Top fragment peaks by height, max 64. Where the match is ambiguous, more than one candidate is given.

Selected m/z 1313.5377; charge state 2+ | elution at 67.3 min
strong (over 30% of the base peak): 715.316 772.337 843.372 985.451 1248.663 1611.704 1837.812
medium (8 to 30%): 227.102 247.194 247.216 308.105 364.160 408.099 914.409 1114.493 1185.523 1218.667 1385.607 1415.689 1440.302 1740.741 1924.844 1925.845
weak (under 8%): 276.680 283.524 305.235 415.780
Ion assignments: y6 at 715.316; y7 +G at 772.337; y8 +A at 843.372; y9 +A at 914.409; y10 +A at 985.451; y11 +E at 1114.493; y12 +A at 1185.523; y14 +AE at 1385.607; y16 +PE at 1611.704; y17 +E at 1740.741; y18 +P at 1837.812; y19 +S at 1924.844; b3-H2O at 364.160; int. PE at 227.102; int. FC[Carbamidomethyl] at 308.105; int. C[Carbamidomethyl]C[Carbamidomethyl]S at 408.099; y19 M+1 at 1925.845
Interpretation: FSFC[Carbamidomethyl]C[Carbamidomethyl]SPEPEAEAEAAAGPGPC[Carbamidomethyl]ER
Confidence: 99%
Competing matches: -
Mods: carbamidomethylation on C4, carbamidomethylation on C5 and carbamidomethylation on C22
Elemental formula: C109H160N30O40S3
Error: +1.5 ppm
Explained intensity: 79%
Backbone bonds with an ion: 12 of 23
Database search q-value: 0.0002
From protein: Sequestosome-1 (SQSTM1, Q13501)
Observed mass: 2625.061 Da

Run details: The sample derives from Homo sapiens. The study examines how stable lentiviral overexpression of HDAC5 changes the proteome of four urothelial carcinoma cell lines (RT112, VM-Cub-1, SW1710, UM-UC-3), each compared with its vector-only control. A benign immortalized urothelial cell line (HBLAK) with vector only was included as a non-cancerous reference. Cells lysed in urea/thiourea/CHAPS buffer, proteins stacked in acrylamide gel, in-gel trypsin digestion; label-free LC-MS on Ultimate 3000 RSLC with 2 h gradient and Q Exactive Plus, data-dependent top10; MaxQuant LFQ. Experimental condition: strain: VM-CUB-1; material: cultured cells; genotype: HDAC5 overexpression (lentiviral); health: urothelial carcinoma; medium: DMEM GlutaMAX with 10% fetal calf serum. The peptides result from digestion with trypsin. Peptides were fragmented with HCD.